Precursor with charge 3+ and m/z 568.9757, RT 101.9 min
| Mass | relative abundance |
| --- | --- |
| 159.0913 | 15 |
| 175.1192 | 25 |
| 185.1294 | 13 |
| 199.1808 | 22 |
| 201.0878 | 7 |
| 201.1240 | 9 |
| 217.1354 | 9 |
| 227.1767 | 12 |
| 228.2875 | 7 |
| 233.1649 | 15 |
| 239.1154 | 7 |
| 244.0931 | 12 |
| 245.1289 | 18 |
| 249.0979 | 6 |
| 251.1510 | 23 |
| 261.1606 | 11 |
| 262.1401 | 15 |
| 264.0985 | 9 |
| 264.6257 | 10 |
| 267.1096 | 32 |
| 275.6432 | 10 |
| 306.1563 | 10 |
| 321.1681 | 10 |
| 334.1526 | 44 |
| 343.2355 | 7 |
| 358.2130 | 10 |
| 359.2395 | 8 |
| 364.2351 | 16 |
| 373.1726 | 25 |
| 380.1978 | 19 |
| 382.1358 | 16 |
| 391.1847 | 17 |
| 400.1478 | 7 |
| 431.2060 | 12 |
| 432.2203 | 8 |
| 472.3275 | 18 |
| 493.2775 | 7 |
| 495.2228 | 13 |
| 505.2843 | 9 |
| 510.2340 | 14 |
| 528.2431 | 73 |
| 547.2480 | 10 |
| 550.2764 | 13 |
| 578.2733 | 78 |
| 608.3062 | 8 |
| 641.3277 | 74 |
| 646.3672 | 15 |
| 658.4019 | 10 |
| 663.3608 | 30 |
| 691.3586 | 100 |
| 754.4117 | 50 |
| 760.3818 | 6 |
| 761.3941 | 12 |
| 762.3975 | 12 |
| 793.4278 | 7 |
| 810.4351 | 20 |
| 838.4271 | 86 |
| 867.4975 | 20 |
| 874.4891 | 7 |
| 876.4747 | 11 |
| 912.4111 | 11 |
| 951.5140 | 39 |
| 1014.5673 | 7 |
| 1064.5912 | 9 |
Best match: VD[Dehydrated]HPFLFLILHEDK
Estimated probability: 85%
Not ruled out: something unlisted (15%)
Calculated mass: 1703.9035 Da; Precursor mass error: +1.0 ppm; Share of listed intensity explained: 78%; Cleavages seen: 10 of 13; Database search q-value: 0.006; From protein: Chymotrypsin inhibitor CI-8A (Q967V9); Position in protein: 373-386; Taxon: Bombyx mori; Neutral mass: 1703.905 Da; Order taken from the database: V1-H3, D13-K14
Ion assignments: 262.1401 -> y2 | 391.1847 -> y3 | 528.2431 -> y4 | 264.6257 -> y4(2+) | 641.3277 -> y5 | 321.1681 -> y5(2+) | 754.4117 -> y6 | 867.4975 -> y7 | 1014.5673 -> y8 | 334.1526 -> b3 | 431.2060 -> b4 | 578.2733 -> b5 | 691.3586 -> b6 | 838.4271 -> b7 | 951.5140 -> b8 | 1064.5912 -> b9 | 373.1726 -> y3-H2O | 510.2340 -> y4-H2O | 306.1563 -> a3 | 550.2764 -> a5 | 663.3608 -> a6 | 810.4351 -> a7 | 199.1808 -> int(LI-CO) | 217.1354 -> int(PF-CO) | 227.1767 -> int(LI) | 233.1649 -> int(FL-CO) | 239.1154 -> int(HE-CO) | 245.1289 -> int(PF) | 249.0979 -> int(HE-H2O) | 251.1510 -> int(LH) | 261.1606 -> int(FL) | 267.1096 -> int(HE) | 358.2130 -> int(PFL) | 364.2351 -> int(ILH) | 382.1358 -> int(HED) | 493.2775 -> int(ILHE) | 495.2228 -> int(LHED) | 505.2843 -> int(PFLF)

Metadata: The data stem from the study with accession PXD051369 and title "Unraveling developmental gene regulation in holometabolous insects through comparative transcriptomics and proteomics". Origin (species): Bombyx mori. Peptides were produced with trypsin as the protease. Data were collected with HCD fragmentation on Orbitrap Exploris 480.